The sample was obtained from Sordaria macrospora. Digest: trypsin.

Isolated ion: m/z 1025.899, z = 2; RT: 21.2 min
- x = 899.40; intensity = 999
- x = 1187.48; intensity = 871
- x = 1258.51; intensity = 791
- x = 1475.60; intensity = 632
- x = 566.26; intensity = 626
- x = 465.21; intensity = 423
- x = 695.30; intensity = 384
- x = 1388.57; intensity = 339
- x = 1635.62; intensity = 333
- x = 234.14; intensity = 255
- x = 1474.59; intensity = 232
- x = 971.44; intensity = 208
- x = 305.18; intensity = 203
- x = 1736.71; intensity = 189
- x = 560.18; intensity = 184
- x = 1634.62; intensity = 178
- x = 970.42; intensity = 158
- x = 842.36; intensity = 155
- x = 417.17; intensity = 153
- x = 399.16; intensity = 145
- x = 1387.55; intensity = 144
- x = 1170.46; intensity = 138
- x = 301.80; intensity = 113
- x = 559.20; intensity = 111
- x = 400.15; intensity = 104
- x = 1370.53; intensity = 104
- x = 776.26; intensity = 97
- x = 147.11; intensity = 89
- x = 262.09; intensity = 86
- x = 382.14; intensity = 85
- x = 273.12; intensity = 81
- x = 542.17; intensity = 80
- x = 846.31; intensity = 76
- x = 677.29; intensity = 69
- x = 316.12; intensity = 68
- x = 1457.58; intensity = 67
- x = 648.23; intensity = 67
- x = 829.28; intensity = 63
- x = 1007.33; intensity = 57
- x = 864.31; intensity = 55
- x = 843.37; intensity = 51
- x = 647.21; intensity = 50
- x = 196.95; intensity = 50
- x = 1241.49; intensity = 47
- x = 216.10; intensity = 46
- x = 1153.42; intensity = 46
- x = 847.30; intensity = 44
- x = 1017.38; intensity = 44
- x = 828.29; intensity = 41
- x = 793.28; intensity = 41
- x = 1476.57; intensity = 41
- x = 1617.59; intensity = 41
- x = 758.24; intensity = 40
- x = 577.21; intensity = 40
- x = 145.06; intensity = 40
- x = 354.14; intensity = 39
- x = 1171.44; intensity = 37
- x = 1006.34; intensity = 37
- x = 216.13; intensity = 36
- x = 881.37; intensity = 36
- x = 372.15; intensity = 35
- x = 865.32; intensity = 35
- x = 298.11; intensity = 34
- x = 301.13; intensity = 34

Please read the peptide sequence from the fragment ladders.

The precursor has m/z 1025.899 and charge 2+, which gives a neutral mass of 2049.783 Da.

In the y series, reading runs from the C-terminus and begins at water plus a proton (19.018):
y1 147.11: +128.09 = K
y2 234.14: +87.03 = S
y3 305.18: +71.04 = A
y4 465.21: +160.03 = C(+57.02)
y5 566.26: +101.05 = T
y6 695.30: +129.04 = E
y7 842.36: +147.06 = F
y8 899.40: +57.04 = G
y9 970.42: +71.02 = A
y11 1187.48: +217.06 = a gap that could be C(+57.02) + G
y12 1258.51: +71.03 = A
y13 1387.55: +129.04 = E
y14 1474.59: +87.04 = S
y15 1634.62: +160.03 = C(+57.02)
What remains between the final y ion and the whole peptide (MH+)? 416.17 = an unassigned stretch

Here is the b series, read from the N-terminus and starting from a proton (1.007):
b2 145.06: +144.05 = a gap that could be G + S
b4 316.12: +171.06 = a gap that could be G + N
b5 417.17: +101.05 = T
b6 577.21: +160.04 = C(+57.02)
b8 793.28: +216.07 = a gap that could be D + T, or E + S
b9 864.31: +71.03 = A

Together the steps give <144.05><171.06>TC[Carbamidomethyl]SEA<217.06>AGFETC[Carbamidomethyl]ASK, with each open stretch written as its mass.

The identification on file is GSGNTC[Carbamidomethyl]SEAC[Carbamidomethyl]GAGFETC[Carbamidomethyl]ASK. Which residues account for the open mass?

144.05 = GS (calculated 144.053)
171.06 = GN (calculated 171.064)
217.06 = C[Carbamidomethyl]G (calculated 217.052)
Calculated mass 2049.783 Da; observed 2049.783 Da.

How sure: confident, 99%
Labelled peaks: 899.40 -> y8 | 1187.48 -> y11 | 1258.51 -> y12 | 566.26 -> y5 | 465.21 -> y4 | 695.30 -> y6 | 1635.62 -> y15 isotope | 234.14 -> y2 | 1474.59 -> y14 | 305.18 -> y3 | 560.18 -> b6-17 | 1634.62 -> y15 | 970.42 -> y9 | 842.36 -> y7 | 417.17 -> b5 | 399.16 -> b5-18 | 1387.55 -> y13 | 1170.46 -> y11-17 | 559.20 -> b6-18 | 400.15 -> b5-17 | 1370.53 -> y13-17 | 776.26 -> b8-17 | 147.11 -> y1 | 262.09 -> internal TC[Carbamidomethyl] | 273.12 -> internal GNT | 846.31 -> b9-18 | 677.29 -> y6-18 | 316.12 -> b4 | 1457.58 -> y14-17 | 1007.33 -> b10-17 | 864.31 -> b9 | 647.21 -> b7-17 | 1241.49 -> y12-17 | 216.10 -> internal NT | 847.30 -> b9-17 | 1017.38 -> parent-17^2+ | 793.28 -> b8 | 1617.59 -> y15-17 | 577.21 -> b6 | 145.06 -> b2 | 1006.34 -> b10-18 | 216.13 -> y2-18 | 881.37 -> y8-18 | 298.11 -> b4-18